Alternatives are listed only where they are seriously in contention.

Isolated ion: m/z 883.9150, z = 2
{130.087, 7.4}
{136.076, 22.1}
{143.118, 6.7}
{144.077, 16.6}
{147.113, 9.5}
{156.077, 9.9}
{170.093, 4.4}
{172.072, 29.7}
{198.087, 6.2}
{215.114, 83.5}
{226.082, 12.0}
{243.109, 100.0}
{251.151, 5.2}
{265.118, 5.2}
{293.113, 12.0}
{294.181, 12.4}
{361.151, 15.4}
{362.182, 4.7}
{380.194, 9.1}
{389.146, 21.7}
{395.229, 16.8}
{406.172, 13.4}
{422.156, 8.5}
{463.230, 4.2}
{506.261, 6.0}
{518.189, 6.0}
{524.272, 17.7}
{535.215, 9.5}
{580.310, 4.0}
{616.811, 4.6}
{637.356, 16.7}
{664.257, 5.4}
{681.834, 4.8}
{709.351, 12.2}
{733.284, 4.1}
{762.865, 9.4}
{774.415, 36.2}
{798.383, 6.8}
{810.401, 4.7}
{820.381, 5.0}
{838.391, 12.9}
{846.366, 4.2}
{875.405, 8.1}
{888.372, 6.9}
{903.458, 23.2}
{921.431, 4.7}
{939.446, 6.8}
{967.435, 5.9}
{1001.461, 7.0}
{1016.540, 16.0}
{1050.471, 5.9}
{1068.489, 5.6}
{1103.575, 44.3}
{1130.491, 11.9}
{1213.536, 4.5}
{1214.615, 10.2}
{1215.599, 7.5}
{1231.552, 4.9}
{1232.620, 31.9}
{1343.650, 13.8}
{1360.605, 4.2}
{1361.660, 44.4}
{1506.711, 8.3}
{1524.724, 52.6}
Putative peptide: [Carbamidomethyl]-NAYEESLEHLETFK
Reliability: 80%
Matched peaks: y1 at 147.113, y2 at 294.181, y3 at 395.229, y4 at 524.272, y5 at 637.356, y6 at 774.415, y7 at 903.458, y8 at 1016.540, y9 at 1103.575, y10 at 1232.620, y10 2+ at 616.811, y11 at 1361.660, y12 at 1524.724, y12 2+ at 762.865, y13 2+ at 798.383, b1 at 172.072, b2 at 243.109, b3 at 406.172, b4 at 535.215, b5 at 664.257, y1-NH3 at 130.087, y4-H2O at 506.261, y10-H2O at 1214.615, y10-NH3 at 1215.599, y11-H2O at 1343.650, y12-H2O at 1506.711, b2-NH3 at 226.082, b3-NH3 at 389.146, b4-NH3 at 518.189, b6-H2O at 733.284, b7-H2O at 846.366, a1 at 144.077, a2 at 215.114, p-NH3 2+ at 875.405, internal HL at 251.151, internal YE-CO at 265.118, internal YE at 293.113, internal LEH-H2O at 362.182, internal LEH at 380.194, internal YEE at 422.156, immonium Y at 136.076

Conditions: The sample derives from Mus musculus. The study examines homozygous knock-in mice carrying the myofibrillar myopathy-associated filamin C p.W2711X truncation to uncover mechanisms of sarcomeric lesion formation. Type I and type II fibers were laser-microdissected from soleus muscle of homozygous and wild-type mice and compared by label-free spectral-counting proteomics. Sample details: material: soleus muscle fiber sarcoplasm, laser-microdissected; extract: tryptic digest. Digestion was done with trypsin. What were the spectra measured on? Q Exactive.